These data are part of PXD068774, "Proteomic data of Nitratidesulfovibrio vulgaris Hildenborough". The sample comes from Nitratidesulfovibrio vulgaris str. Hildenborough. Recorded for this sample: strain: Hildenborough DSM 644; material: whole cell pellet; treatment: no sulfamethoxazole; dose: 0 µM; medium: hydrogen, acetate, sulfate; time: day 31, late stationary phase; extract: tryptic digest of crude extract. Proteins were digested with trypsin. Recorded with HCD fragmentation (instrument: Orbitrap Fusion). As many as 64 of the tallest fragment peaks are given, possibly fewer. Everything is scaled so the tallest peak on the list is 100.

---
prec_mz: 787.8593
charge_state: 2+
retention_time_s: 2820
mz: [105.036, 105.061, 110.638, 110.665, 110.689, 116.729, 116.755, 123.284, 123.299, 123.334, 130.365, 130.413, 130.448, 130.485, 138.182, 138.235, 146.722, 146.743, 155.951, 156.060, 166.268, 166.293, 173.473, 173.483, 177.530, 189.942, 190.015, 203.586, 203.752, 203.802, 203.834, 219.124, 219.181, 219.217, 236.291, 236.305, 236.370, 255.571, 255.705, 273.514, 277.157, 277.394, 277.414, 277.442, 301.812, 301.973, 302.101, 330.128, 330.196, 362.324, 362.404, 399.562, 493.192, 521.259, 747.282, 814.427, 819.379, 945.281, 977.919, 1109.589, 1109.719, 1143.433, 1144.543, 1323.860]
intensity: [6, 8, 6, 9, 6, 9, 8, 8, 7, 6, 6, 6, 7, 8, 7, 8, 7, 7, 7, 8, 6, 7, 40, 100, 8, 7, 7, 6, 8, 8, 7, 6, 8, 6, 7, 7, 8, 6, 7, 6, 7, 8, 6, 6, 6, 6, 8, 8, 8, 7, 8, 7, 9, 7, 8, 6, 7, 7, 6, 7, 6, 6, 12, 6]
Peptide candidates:
#1 DVDTPDLC(cam)DAVAQR, probability 0.60
#2 other, probability 0.40
Labelled peaks:
| m/z | ion |
|---|---|
| 819.379 | y7 |
| 1144.543 | y10 +PDL |
| 330.128 | b3 +DVD |